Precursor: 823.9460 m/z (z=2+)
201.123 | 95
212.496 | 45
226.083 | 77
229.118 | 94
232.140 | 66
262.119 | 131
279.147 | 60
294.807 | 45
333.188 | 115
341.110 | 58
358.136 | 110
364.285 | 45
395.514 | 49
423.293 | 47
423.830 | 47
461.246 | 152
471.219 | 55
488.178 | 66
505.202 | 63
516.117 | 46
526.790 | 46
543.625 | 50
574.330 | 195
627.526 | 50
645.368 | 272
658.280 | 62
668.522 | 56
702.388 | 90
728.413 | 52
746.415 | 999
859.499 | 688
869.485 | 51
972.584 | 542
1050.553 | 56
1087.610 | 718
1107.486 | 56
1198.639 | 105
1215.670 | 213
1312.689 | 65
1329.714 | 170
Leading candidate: GLFNQDLITALQTGR
Chance of being right: 99%
Modifications: none; Formula: C72H119N21O23; Monoisotopic mass: 1645.8788 Da; Error: -0.8 ppm; Matched intensity: 82%; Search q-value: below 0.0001; Protein: Helicase HerA central domain-containing protein (CT1915, Q8KB74); Location: 420-434; Organism: Chlorobaculum tepidum; Neutral mass: 1645.877 Da
Fragment annotation: 201.123 int DL-CO; 229.118 int DL; 232.140 y2; 262.119 int FN; 333.188 y3; 358.136 int NQD; 461.246 y4; 471.219 int NQDL; 505.202 int FNQD; 574.330 y5; 645.368 y6; 658.280 b6-NH3; 746.415 y7; 859.499 y8; 972.584 y9; 1087.610 y10; 1198.639 y11-NH3; 1215.670 y11; 1312.689 y12-NH3; 1329.714 y12

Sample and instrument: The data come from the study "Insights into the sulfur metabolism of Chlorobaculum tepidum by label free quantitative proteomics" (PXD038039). This sample is of Chlorobaculum tepidum TLS origin. Sample details: material: whole cell lysate; time: 20 hours post incubation. Enzyme used for proteolysis: trypsin. Ions fragmented via HCD.